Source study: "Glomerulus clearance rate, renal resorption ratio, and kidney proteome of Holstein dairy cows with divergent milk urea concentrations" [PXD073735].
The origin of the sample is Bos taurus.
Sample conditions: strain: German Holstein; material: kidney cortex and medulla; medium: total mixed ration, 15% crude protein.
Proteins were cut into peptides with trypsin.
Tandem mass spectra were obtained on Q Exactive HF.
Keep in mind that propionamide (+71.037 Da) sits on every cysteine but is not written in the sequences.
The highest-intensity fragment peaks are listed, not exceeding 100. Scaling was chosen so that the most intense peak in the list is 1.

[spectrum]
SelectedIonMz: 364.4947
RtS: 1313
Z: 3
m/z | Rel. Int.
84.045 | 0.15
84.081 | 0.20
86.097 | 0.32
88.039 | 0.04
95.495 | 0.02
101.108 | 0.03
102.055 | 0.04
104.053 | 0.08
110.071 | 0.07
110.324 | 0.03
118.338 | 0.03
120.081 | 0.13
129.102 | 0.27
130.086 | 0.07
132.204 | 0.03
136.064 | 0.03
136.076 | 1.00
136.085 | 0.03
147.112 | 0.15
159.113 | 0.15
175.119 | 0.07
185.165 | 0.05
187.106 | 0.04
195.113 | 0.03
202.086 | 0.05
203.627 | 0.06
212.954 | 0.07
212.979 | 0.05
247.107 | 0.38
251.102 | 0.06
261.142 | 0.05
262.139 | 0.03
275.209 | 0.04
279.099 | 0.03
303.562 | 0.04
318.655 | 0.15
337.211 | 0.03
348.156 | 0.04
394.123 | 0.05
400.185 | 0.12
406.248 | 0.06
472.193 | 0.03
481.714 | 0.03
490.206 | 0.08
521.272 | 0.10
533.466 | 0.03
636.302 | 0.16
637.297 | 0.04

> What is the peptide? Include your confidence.
EYYDDMKK
Conf.: 99%

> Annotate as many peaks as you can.
- imm. Y, 136.076
- y1-H2O, 129.102
- imm. K-NH3, 84.081
- y5, 636.302
- y5²⁺, 318.655
- imm. E-H2O, 84.045
- y1, 147.112
- y6²⁺, 400.185
- y4, 521.272
- imm. M, 104.053
- y1-NH3, 130.086
- internal YD-CO, 251.102
- y3, 406.248
- y3²⁺, 203.627
- y4²⁺, 261.142
- internal YDD, 394.123
- a1, 102.055
- y2, 275.209
- imm. D, 88.039
- internal YD, 279.099
- y3-NH3²⁺, 195.113
- imm. K, 101.108
- y7²⁺, 481.714

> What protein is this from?
Lipid droplet-associated hydrolase (LDAH, A0AAA9SI10), residues 316 to 323.

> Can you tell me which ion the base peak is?
The ion at m/z 136.076 is imm. Y, corresponding to the immonium ion of tyrosine.

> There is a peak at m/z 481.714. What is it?
Assignment for m/z 481.714: y7²⁺, i.e. the last 7 residues (YYDDMKK), charge 2+.

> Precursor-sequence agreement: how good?
Calculated m/z: 364.4953; error: -1.7 ppm.